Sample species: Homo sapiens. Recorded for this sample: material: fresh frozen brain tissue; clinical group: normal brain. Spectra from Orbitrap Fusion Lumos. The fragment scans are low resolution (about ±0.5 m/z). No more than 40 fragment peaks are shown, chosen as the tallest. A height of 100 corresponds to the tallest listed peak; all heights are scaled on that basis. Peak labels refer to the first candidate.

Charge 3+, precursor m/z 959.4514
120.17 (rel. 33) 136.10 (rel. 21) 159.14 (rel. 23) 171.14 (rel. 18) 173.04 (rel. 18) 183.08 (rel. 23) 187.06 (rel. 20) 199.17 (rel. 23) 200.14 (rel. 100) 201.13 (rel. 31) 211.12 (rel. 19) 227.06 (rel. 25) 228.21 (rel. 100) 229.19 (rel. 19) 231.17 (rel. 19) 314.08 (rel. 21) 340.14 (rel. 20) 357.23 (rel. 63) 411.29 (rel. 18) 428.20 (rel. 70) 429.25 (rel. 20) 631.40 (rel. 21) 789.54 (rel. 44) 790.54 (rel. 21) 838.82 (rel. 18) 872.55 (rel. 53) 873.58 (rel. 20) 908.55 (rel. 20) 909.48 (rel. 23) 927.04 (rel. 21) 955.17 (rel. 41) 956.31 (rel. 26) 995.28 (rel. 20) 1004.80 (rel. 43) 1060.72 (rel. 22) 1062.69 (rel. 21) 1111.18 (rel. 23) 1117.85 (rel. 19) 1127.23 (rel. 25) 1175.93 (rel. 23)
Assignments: no ion series assigned
Interpretation: none found
Observed mass: 2875.332 Da